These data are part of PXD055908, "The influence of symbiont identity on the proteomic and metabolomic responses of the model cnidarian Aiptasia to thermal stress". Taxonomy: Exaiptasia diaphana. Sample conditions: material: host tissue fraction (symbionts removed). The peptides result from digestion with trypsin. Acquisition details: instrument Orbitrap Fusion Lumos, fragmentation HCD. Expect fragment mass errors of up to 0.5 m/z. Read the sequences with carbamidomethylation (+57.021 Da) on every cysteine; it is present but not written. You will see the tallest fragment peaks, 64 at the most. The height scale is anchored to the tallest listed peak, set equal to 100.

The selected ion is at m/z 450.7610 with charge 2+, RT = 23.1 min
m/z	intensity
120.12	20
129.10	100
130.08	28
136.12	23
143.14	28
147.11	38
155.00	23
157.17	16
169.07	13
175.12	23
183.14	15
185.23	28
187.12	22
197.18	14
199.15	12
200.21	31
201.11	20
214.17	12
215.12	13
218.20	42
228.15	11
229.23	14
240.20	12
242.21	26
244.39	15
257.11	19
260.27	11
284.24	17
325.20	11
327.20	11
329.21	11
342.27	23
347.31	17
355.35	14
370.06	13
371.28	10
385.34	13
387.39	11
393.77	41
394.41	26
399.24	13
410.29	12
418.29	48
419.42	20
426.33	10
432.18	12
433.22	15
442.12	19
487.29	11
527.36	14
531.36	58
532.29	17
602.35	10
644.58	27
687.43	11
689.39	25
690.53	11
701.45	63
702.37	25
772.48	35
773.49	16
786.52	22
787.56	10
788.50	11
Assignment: GAAGLIAEAK
Certainty: near certain, 99%
Competing matches: none in contention
Modifications: none
Formula: C39H69N11O13
Calculated monoisotopic mass: 899.5076 Da
Share of listed intensity explained: 40%
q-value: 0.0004
Protein match: Laminin subunit alpha-1 (A0A913YU16)
Location: 2177-2186
Organism: Exaiptasia diaphana
Measured neutral mass: 899.507 Da
Order taken from the database: G1-A2
Fragment ions:
120.12	20	?
129.10	100	b2
130.08	28	?
136.12	23	?
143.14	28	?
147.11	38	y1
155.00	23	?
157.17	16	?
169.07	13	?
175.12	23	?
183.14	15	?
185.23	28	?
187.12	22	?
197.18	14	?
199.15	12	?
200.21	31	b3 or y2-18
201.11	20	?
214.17	12	?
215.12	13	?
218.20	42	y2
228.15	11	?
229.23	14	?
240.20	12	?
242.21	26	?
244.39	15	?
257.11	19	b4
260.27	11	?
284.24	17	?
325.20	11	?
327.20	11	?
329.21	11	y3-18
342.27	23	?
347.31	17	y3
355.35	14	?
370.06	13	?
371.28	10	?
385.34	13	?
387.39	11	?
393.77	41	?
394.41	26	?
399.24	13	?
410.29	12	?
418.29	48	y4
419.42	20	?
426.33	10	?
432.18	12	?
433.22	15	?
442.12	19	?
487.29	11	?
527.36	14	?
531.36	58	y5
532.29	17	y5 M+1
602.35	10	?
644.58	27	y6
687.43	11	?
689.39	25	?
690.53	11	?
701.45	63	y7
702.37	25	y7 M+1
772.48	35	y8
773.49	16	y8 M+1
786.52	22	?
787.56	10	?
788.50	11	?